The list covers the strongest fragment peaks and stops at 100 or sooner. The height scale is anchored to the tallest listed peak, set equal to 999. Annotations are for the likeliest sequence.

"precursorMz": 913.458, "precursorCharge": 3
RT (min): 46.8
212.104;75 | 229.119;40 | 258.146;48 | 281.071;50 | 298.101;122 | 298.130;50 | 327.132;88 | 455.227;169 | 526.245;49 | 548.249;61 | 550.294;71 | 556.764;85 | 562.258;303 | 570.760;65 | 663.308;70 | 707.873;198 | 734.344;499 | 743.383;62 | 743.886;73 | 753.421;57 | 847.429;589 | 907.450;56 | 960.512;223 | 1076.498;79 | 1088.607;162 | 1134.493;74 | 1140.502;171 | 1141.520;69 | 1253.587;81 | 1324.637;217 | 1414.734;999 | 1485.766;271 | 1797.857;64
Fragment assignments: 562.258 -> y(5) | 663.308 -> y(6) | 734.344 -> y(7) | 847.429 -> y(8) | 960.512 -> y(9) | 1088.607 -> y(10) | 1414.734 -> y(13) | 707.873 -> y(13)++ | 1485.766 -> y(14) | 743.383 -> y(14)++ | 298.101 -> b(2) | 1140.502 -> b(10) | 570.760 -> b(10)++ | 1253.587 -> b(11) | 1324.637 -> b(12) | 907.450 -> parent-H2O+++ | 212.104 -> int PN | 229.119 -> int DI | 258.146 -> int SVA | 327.132 -> int PND | 455.227 -> int PNDK | 743.886 -> y(14)++ iso1
Interpretation: C[Carbamidomethyl]HDKDINSVAIAPNDKLLATGSQDR
P(correct): 90%
Other contenders: n/a
Modified residues: carbamidomethylation on C1 | Molecular formula: C113H188N36O41S | Theoretical neutral mass: 2737.3453 Da | Share of listed intensity explained: 87% | Backbone bonds with an ion: 10 of 24 | Organism: Homo sapiens | Neutral mass: 2737.352 Da | Order not fixed by the main ion series: C1-H2, D3-A10, P13-D15, G21-R25

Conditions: Species sampled: Homo sapiens. Conditions of this sample: material: cultured colon cancer cells; method: Q Exactive LC-MS/MS. Proteins were digested with trypsin. The data were collected using HCD fragmentation.